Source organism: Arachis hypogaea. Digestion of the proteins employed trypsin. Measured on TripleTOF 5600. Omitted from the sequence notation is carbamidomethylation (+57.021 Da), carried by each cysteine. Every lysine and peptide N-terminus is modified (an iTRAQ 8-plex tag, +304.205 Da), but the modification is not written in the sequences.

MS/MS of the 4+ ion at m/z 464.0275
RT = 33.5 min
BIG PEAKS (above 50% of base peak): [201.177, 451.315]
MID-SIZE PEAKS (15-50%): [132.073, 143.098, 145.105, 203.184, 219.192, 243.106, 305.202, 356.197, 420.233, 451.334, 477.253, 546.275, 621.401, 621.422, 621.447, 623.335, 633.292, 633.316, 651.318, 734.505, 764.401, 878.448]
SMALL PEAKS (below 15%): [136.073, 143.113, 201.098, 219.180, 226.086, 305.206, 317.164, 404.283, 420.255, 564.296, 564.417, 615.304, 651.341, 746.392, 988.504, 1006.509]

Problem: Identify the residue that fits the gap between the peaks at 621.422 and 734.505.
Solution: The distance between the peaks is 113.083, which fits the residue mass of leucine or isoleucine (L/I), 113.084.

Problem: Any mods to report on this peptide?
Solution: Nope.

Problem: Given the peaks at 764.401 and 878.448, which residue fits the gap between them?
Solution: Delta = 114.047; match: asparagine (N) (residue mass 114.043).

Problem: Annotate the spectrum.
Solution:
451.32: y1
621.42: y3
734.51: y4
420.23: b1
477.25: b2
564.30: b3
651.32: b4
764.40: b5
878.45: b6
1006.51: b7
546.28: b3-H2O
633.32: b4-H2O
746.39: b5-H2O
988.50: b7-H2O
243.11: int(NQ)

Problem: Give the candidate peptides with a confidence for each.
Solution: DGSSINQLLGIK
Posterior probability: 0.99